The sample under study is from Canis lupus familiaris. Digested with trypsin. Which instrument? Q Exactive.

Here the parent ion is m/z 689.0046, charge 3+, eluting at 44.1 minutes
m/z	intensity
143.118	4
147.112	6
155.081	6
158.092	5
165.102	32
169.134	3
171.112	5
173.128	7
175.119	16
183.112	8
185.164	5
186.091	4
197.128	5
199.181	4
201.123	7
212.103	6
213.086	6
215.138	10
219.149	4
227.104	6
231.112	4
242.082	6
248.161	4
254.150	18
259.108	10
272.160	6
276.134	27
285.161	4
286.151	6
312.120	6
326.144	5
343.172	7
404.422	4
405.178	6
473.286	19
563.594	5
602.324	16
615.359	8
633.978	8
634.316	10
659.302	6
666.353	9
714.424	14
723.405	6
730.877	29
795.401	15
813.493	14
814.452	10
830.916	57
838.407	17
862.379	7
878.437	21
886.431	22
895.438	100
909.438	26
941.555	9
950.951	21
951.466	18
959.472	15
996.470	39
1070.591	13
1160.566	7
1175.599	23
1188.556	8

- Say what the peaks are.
  143.118 → internal LG-28
158.092 → y1-17
171.112 → internal LG
173.128 → internal TV-28
175.119 → y1
183.112 → internal TV-18
201.123 → internal TV
259.108 → b2-17
276.134 → b2
286.151 → y2-17
343.172 → y3-17
405.178 → b3
473.286 → y4
602.324 → y5
659.302 → b11-17^2
666.353 → y11^2
730.877 → y12^2
795.401 → y13^2
830.916 → y14^2
878.437 → y7
886.431 → y15-18^2
895.438 → y15^2
950.951 → y16-17^2
959.472 → y16^2
1175.599 → y10

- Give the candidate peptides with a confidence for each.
  * FQEAEERPTVFEELGQR (0.99)

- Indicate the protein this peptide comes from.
  Heat shock protein 105 kDa (HSPH1, A0A8C0PBA6), residues 707 to 723.

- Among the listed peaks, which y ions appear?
  y1, y4, y5, y7, y10, y11, y12, y13, y14, y15 and y16.